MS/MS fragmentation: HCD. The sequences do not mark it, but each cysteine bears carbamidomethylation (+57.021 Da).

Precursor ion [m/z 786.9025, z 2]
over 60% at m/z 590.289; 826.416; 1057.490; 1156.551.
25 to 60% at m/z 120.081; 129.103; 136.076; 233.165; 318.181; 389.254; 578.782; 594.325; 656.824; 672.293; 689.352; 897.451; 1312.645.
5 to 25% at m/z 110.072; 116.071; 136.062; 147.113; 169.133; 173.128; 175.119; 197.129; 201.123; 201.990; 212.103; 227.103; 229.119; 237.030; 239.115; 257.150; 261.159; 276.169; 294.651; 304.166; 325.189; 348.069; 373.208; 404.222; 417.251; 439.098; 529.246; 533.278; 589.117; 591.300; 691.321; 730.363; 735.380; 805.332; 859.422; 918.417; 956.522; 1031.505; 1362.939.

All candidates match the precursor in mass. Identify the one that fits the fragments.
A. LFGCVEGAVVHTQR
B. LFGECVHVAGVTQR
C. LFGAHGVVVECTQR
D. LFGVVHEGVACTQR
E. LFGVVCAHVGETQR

E fits best.

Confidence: 99%
Fragment matches: {"y1+": 175.119, "y3+": 404.222, "y5+": 590.289, "y6+": 689.352, "y7+": 826.416, "y8+": 897.451, "y9+": 1057.490, "y9++": 529.246, "y10+": 1156.551, "y10++": 578.782, "y12+": 1312.645, "y12++": 656.824, "y13++": 730.363, "b2+": 261.159, "b3+": 318.181, "b4+": 417.251, "a2+": 233.165, "a4+": 389.254, "internal FGV": 304.166, "Imm-H": 110.072, "Imm-F": 120.081}